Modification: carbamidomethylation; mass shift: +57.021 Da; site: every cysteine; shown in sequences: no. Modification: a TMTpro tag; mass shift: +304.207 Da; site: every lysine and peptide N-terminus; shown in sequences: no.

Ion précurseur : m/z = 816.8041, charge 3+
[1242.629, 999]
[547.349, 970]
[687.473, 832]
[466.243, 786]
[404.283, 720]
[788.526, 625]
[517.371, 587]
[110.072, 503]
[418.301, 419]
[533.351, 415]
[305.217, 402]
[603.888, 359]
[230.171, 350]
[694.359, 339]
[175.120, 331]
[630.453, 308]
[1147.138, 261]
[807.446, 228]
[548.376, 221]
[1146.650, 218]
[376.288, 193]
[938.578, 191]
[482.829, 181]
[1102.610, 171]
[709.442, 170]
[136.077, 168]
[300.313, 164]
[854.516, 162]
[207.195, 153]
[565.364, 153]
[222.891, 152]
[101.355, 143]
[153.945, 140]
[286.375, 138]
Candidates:
  LKNEIPNSHILDQYR - 0.99
Modifications: only the fixed ones; Chemical formula: C97[13C]14H180N26[15N]4O31; Theoretical neutral mass: 2447.3782 Da; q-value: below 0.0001; Order not shown by the fragments: K2-N3, P6-N7, S8-H9, L11-D12, Q13-Y14
Fragment assignments:
175.120 y1 +R
466.243 y3 +QY
694.359 y5 +LD
807.446 y6 +I
1242.629 y10
418.301 b1 +L
482.829 b3^2 +KN
547.349 b4^2 +E
603.888 b5^2 +I
709.442 b7^2 +PN
110.072 imm H
136.077 imm Y
305.217 tag ion

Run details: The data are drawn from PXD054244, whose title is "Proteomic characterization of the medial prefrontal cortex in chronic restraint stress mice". Sampled organism(s): Mus musculus. Recorded for this sample: material: medial prefrontal cortex. Protein digestion was performed with trypsin. Instrument = Orbitrap Fusion Lumos.